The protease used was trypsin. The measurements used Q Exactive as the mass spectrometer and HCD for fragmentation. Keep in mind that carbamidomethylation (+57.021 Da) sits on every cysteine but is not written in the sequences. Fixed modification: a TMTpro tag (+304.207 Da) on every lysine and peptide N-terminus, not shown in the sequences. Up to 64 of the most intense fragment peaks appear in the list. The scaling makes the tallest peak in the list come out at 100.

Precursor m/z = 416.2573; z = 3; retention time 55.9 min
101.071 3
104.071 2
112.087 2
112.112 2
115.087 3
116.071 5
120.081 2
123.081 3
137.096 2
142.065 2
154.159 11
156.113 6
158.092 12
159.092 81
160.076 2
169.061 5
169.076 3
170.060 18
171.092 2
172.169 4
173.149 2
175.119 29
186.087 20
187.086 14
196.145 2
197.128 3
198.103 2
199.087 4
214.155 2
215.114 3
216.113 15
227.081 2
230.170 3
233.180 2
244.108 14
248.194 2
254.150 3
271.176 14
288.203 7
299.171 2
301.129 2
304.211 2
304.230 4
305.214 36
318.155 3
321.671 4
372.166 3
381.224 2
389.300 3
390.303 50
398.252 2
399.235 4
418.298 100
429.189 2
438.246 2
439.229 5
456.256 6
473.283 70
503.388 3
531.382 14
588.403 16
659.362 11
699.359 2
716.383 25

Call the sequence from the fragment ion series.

Precursor neutral mass is 1245.750 Da (m/z 416.2573, charge state 3+).

y series read C-terminus first; origin at water plus a proton (19.018):
y1 175.119: +156.101 = R
y2 288.203: +113.084 = L/I
y4 473.283: +185.080 = perhaps A + N, or G + Q (order unknown)
y5 659.362: +186.079 = W
y6 716.383: +57.021 = G
Mass difference, last y ion to MH+: 530.37 = a mass that would fit L/I + L/I, after taking off the terminal +304.21

b series, reading in from the N-terminus, initial value a proton (1.007):
b1 418.298: +417.291 = L/I with the terminal +304.21
b2 531.382: +113.084 = L/I
b3 588.403: +57.021 = G

That gives LLGW(185.080 Da)LR; these steps do not settle the rest. Mass does not tell L from I, so L stands for either.

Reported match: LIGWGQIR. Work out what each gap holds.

185.080 = GQ (calculated 185.080)
Whole peptide: calculated 1245.752 Da, measured 1245.750.

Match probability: 98%
Peaks accounted for: 101.071: Imm-Q, 112.087: Imm-R-17, 158.092: y1-17, 159.092: Imm-W, 175.119: y1, 186.087: int. GQ, 216.113: int. GW-28, 244.108: int. GW, 271.176: y2-17, 288.203: y2, 299.171: int. GQI, 301.129: int. GWG, 305.214: tag ion, 321.671: y5-17(2+), 372.166: int. WGQ, 390.303: a1, 398.252: y3-18, 399.235: y3-17, 418.298: b1, 429.189: int. GWGQ, 456.256: y4-17, 473.283: y4, 503.388: a2, 531.382: b2, 588.403: b3, 659.362: y5, 699.359: y6-17, 716.383: y6